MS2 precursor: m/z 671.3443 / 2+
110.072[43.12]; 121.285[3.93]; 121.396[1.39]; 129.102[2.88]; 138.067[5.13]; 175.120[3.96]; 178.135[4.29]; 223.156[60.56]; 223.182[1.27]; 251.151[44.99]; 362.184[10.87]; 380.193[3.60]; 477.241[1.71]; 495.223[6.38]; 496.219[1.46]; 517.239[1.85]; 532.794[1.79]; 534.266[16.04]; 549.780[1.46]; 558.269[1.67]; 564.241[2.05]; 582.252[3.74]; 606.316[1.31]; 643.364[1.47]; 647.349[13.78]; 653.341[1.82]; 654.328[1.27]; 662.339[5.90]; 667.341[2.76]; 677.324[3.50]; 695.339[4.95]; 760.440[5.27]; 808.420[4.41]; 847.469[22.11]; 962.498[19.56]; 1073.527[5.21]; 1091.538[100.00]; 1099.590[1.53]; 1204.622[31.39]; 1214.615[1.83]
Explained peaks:
| m/z | ion |
|---|---|
| 175.120 | y1 |
| 477.241 | y4 |
| 534.266 | y5 |
| 647.349 | y6 |
| 760.440 | y7 |
| 847.469 | y8 |
| 962.498 | y9 |
| 1091.538 | y10 |
| 1204.622 | y11 |
| 251.151 | b2 |
| 380.193 | b3 |
| 495.223 | b4 |
| 582.252 | b5 |
| 695.339 | b6 |
| 808.420 | b7 |
| 517.239 | y5-NH3 |
| 1073.527 | y10-H2O |
| 362.184 | b3-H2O |
| 564.241 | b5-H2O |
| 677.324 | b6-H2O |
| 223.156 | a2 |
| 667.341 | a6 |
| 662.339 | parent-H2O++ |
| 110.072 | imm H |
Ranking:
1. HIEDSLIGSNTR	99%
Modified residues: none
Chemical formula: C55H92N18O21
Calculated mass: 1340.6684 Da
Mass error: +4.2 ppm
Explained intensity: 92%
Backbone bonds with an ion: 9 of 11
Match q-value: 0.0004
Protein: Glucose-1-phosphate thymidylyltransferase (SAMN02745219_01293, A0A1M6EVI1)
Specificity: one end was not made by the enzyme
Residues whose order the peaks leave open: S9-T11

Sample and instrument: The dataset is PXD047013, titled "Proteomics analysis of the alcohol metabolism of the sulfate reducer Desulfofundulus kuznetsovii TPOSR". The sample material stems from Desulfofundulus sp. TPOSR. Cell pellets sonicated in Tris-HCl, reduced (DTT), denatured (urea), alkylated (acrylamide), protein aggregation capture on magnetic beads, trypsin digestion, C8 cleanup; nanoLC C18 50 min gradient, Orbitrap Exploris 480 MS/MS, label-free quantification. Sample details: strain: TPOSR (DSM 110707); genome: GCF_011393055.1; material: cells; time: mid-exponential phase. For digestion, trypsin was used. Spectra were acquired by HCD fragmentation; the instrument was Orbitrap Exploris 480.